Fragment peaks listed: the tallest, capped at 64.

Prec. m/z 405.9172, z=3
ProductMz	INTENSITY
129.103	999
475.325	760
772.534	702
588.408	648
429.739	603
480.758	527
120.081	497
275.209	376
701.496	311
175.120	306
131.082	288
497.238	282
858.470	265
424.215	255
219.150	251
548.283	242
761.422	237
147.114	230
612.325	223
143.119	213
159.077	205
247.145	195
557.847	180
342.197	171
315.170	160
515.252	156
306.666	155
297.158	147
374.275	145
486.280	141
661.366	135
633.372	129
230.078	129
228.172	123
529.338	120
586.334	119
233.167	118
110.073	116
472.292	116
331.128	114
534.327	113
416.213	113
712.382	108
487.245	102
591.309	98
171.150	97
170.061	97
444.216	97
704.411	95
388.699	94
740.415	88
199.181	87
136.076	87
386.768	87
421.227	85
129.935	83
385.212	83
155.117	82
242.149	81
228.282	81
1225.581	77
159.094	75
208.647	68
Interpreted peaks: y1 at 147.114 | y2 at 275.209 | y3 at 374.275 | y4 at 475.325 | y5 at 588.408 | y6 at 701.496 | y7 at 772.534 | y7++ at 386.768 | y10++ at 529.338 | y11++ at 557.847 | b2 at 159.077 | b4 at 331.128 | b5 at 444.216 | b6 at 515.252 | y1-H2O at 129.103 | b6-H2O at 497.238 | a2 at 131.082 | internal-GDG at 230.078 | internal-GIA at 242.149
Peptide candidates: {"TGDGIALLTVKK": "99%"}
PTMs: none
Matched intensity: 45%
Cleavages seen: 10 of 11
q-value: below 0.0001
Residues the ladder does not order: D3-G4

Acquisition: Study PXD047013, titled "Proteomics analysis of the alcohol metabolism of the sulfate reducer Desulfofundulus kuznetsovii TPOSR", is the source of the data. Sample origin: Desulfofundulus sp. TPOSR. Sample details: strain: TPOSR (DSM 110707); genome: GCF_011393055.1; material: cells; treatment: lactate (20 mM) as electron donor; time: mid-exponential phase. Digestion was done with trypsin. Peptides were fragmented with HCD and the spectra were recorded on Orbitrap Exploris 480.